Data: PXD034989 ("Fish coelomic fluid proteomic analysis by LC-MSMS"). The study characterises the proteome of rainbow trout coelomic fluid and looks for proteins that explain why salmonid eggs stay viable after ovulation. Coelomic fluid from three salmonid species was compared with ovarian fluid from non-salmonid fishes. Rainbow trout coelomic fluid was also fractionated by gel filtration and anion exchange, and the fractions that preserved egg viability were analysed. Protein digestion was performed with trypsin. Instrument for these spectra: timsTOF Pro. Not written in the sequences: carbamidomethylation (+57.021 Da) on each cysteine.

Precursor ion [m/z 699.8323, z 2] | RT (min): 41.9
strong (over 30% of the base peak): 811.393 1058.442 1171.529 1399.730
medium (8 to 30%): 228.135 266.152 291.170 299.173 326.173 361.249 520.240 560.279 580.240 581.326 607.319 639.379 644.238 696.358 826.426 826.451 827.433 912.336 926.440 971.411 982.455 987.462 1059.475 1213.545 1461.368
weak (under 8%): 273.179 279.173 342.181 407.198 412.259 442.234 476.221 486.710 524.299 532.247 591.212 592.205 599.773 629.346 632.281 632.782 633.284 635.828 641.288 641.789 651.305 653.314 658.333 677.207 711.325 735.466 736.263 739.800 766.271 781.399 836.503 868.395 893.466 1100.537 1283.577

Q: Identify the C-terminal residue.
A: Lysine [K].

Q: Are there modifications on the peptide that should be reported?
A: No modifications to list.

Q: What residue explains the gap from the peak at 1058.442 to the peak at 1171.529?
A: Difference 113.087, in line with leucine or isoleucine (L/I) (residue mass 113.084).

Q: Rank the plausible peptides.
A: VQLSCDDGYTLK
Assignment confidence: near certain, 99%

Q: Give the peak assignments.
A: 228.135 -> b2, 361.249 -> y3, 524.299 -> y4, 581.326 -> y5, 641.288 -> y11-H2O^2+, 641.789 -> y11-NH3^2+, 696.358 -> y6, 811.393 -> y7, 971.411 -> y8, 1058.442 -> y9, 1171.529 -> y10

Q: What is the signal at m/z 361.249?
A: It is y3 at m/z 361.249: the last 3 residues (TLK), charge 1+.

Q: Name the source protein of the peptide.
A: Sushi domain containing 2 (LOC116035087, A0A8C9Y0K9, Sander lucioperca), residues 740 to 751.